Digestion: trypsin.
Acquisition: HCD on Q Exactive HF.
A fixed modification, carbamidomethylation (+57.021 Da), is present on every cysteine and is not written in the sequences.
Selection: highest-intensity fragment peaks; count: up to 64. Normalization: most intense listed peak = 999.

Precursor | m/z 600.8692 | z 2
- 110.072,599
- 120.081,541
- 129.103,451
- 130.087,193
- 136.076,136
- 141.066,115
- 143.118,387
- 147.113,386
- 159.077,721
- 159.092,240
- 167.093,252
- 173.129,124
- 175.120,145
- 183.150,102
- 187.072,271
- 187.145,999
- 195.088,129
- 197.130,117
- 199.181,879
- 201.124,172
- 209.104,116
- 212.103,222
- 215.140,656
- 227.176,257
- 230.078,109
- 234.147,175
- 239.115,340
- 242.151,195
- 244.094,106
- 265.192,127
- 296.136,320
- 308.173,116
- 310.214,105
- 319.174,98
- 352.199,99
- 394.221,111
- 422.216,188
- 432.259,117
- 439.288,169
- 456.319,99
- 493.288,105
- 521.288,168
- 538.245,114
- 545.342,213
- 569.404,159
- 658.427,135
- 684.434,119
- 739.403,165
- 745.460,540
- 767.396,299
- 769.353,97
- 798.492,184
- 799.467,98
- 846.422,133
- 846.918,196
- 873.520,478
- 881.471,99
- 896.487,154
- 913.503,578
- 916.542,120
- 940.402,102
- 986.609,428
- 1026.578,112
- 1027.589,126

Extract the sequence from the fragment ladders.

Since the precursor at m/z 600.8692 has charge 2+, its neutral mass is 1199.724 Da.

From the C-terminus, the y series, with water plus one proton (19.018) as its origin:
y1 175.120: +156.102 = R
y3 319.174: +144.054 = possibly G + S (order not shown)
y4 432.259: +113.085 = L/I
y5 545.342: +113.083 = L/I
y6 658.427: +113.085 = L/I
y7 745.460: +87.033 = S
y8 873.520: +128.060 = Q
y9 986.609: +113.089 = L/I
Between the last y ion and the whole peptide (MH+): 214.12 = possibly L/I + T (order not shown)

So far the sequence reads (214.12 Da)LQSLLL(144.054 Da)R, with masses in place of the unread parts. Any L could be I.

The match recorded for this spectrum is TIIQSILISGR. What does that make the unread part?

TI weighs 214.132, for the gap of 214.12.
SG weighs 144.053, for the gap of 144.054.
Whole peptide: calculated 1199.724 Da, measured 1199.724.

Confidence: very high, 99%
Interpreted peaks: y1+ 175.120 | y3+ 319.174 | y4+ 432.259 | y5+ 545.342 | y6+ 658.427 | y7+ 745.460 | y8+ 873.520 | y9+ 986.609 | b2+ 215.140 | b2-H2O+ 197.130 | b3-H2O+ 310.214 | a2+ 187.145